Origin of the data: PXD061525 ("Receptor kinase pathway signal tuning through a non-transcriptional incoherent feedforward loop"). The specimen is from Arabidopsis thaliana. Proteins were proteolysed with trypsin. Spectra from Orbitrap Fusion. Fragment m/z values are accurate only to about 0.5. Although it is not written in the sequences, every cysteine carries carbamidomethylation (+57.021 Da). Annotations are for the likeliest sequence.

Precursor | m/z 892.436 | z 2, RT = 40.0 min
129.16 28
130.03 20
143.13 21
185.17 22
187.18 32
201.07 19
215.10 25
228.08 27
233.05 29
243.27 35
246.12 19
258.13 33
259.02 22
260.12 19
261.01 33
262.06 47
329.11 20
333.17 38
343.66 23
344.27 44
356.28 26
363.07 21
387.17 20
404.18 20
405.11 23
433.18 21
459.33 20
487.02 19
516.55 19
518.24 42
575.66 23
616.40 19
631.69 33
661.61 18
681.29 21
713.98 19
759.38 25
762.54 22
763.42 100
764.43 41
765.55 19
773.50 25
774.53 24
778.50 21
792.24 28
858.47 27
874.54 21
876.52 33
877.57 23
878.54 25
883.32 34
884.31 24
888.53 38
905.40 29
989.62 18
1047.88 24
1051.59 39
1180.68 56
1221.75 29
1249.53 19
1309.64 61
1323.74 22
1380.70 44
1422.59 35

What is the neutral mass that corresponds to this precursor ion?
Result 1782.857 Da; calc: (m/z − 1.00728) × 2.

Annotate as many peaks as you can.
y3 405.11
y4 518.24
y6 759.38
y7 888.53
y8 1051.59
y9 1180.68
y10 1309.64
y11 1422.59
y12(2+) 762.54
b2 261.01
y1-18 129.16
y3-18 387.17
b3-18 344.27
b10-17 1249.53
a2 233.05
precursor-18(2+) 883.32

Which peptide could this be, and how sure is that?
EMTLEEYEKILEEK
Match probability: 99%